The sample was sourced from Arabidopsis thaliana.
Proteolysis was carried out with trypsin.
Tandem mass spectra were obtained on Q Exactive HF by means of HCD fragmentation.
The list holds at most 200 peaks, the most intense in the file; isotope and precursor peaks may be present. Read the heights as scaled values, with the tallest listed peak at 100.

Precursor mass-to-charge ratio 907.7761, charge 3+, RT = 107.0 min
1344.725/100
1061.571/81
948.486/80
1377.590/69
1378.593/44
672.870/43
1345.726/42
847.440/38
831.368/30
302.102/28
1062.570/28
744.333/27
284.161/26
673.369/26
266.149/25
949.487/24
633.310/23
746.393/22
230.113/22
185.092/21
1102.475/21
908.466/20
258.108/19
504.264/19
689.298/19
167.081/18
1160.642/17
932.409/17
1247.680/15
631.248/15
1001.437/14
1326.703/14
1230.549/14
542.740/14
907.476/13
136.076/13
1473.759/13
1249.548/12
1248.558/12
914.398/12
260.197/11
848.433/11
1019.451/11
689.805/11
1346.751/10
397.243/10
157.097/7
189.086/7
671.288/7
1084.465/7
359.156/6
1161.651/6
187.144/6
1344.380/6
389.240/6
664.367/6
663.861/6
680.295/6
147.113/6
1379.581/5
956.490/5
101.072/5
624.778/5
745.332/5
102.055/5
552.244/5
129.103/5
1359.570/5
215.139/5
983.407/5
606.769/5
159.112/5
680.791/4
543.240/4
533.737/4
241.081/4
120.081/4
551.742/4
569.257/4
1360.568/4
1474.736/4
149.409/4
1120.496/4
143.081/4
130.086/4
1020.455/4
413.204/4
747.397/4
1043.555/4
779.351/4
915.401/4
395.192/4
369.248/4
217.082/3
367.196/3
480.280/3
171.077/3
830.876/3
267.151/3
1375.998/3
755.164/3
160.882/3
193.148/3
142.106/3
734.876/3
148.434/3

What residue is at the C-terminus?
Lysine (K).

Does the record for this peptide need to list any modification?
Negative.

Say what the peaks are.
y1+ (147.113), y2+ (260.197), y3+ (389.240), y4+ (504.264), y5+ (633.310), y6+ (746.393), y7+ (847.440), y8+ (948.486), y9+ (1061.571), y10+ (1160.642), y11+ (1247.680), y12+ (1344.725), y12++ (672.870), y13+ (1473.759), b2+ (217.082), b5+ (631.248), b6+ (744.333), b7+ (831.368), b8+ (932.409), b9+ (1019.451), b10+ (1120.496), b11+ (1248.558), b11++ (624.778), b12+ (1377.590), b12++ (689.298), b15++ (830.876), y1-H2O+ (129.103), y1-NH3+ (130.086), y9-H2O+ (1043.555), y12-H2O+ (1326.703), y12-H2O++ (663.861), b8-H2O+ (914.398), b9-H2O+ (1001.437), b10-H2O+ (1102.475), b10-H2O++ (551.742), b11-H2O+ (1230.549), b12-H2O+ (1359.570), b12-H2O++ (680.295), a2+ (189.086), internal PS-CO (157.097), internal PS-H2O (167.081), internal PS (185.092), internal LT-CO (187.144), internal LT (215.139), internal TQ (230.113), internal QE (258.108), internal PSV-H2O (266.149), internal PSV (284.161), internal TQE (359.156), internal PSVL (397.243), internal EPSV (413.204), imm. Q (101.072), imm. E (102.055), imm. Y (136.076), internal PSV-H2O isotope (267.151), b10-H2O++ isotope (552.244), y12-H2O++ isotope (664.367), y12++ isotope (673.369), b12-H2O++ isotope (680.791), b12++ isotope (689.805), b6+ isotope (745.332), y6+ isotope (747.397), b8-H2O+ isotope (915.401), y8+ isotope (949.487), b9+ isotope (1020.455), y9+ isotope (1062.570), y10+ isotope (1161.651), y12+ isotope (1345.726), b12-H2O+ isotope (1360.568), b12+ isotope (1378.593)

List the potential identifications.
  DTYNHLSTSTQEPSVLTTLEDELK (prob. 99%)

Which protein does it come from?
Bromo domain-containing protein (C24_LOCUS2110, A0A5S9VDK4), residues 399 to 422; it is shared, with other genes numbering 4.